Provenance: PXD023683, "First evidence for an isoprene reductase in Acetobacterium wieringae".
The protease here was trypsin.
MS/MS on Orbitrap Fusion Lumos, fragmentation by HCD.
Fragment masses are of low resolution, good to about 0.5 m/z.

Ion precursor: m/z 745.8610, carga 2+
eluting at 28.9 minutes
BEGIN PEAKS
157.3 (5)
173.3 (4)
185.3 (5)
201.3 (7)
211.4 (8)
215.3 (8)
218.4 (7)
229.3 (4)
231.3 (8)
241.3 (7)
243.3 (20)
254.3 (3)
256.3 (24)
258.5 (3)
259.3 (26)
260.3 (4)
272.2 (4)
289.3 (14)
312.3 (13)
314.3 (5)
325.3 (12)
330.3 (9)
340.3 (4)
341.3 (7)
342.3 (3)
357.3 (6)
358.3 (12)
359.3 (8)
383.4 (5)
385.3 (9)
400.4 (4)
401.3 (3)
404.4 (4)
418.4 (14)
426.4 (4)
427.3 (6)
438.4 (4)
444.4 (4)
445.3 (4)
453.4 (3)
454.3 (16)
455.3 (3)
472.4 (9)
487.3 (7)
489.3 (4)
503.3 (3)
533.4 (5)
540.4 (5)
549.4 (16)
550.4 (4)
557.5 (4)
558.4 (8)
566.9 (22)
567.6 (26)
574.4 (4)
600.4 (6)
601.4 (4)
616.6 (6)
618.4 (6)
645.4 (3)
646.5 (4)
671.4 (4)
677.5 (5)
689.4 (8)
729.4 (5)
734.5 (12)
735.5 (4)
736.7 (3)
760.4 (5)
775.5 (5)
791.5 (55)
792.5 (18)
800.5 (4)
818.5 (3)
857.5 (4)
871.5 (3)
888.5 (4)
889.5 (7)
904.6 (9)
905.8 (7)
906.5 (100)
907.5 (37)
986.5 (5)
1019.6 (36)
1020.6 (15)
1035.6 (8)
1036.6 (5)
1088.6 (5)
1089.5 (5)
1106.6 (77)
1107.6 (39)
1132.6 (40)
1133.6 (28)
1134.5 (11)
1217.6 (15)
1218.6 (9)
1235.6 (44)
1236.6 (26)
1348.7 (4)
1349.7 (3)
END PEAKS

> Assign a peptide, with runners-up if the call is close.
AAIESIDGGQMEAAK [99%]

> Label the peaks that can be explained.
201.3 -> y2-17, 218.4 -> y2, 256.3 -> b3, 289.3 -> y3, 357.3 -> a4, 385.3 -> b4, 400.4 -> y4-18, 418.4 -> y4, 444.4 -> a5, 454.3 -> b5-18, 455.3 -> b5-18 13C, 472.4 -> b5, 549.4 -> y5, 550.4 -> y5 13C, 557.5 -> a6, 618.4 -> y12^2+, 677.5 -> y6, 734.5 -> y7, 735.5 -> y7 13C, 791.5 -> y8, 792.5 -> y8 13C, 888.5 -> y9-18, 889.5 -> y9-17, 906.5 -> y9, 907.5 -> y9 13C, 1019.6 -> y10, 1020.6 -> y10 13C, 1088.6 -> y11-18, 1106.6 -> y11, 1107.6 -> y11 13C, 1217.6 -> y12-18, 1218.6 -> y12-18 13C, 1235.6 -> y12, 1236.6 -> y12 13C, 1348.7 -> y13, 1349.7 -> y13 13C

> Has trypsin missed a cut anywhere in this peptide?
Missed cleavages: none.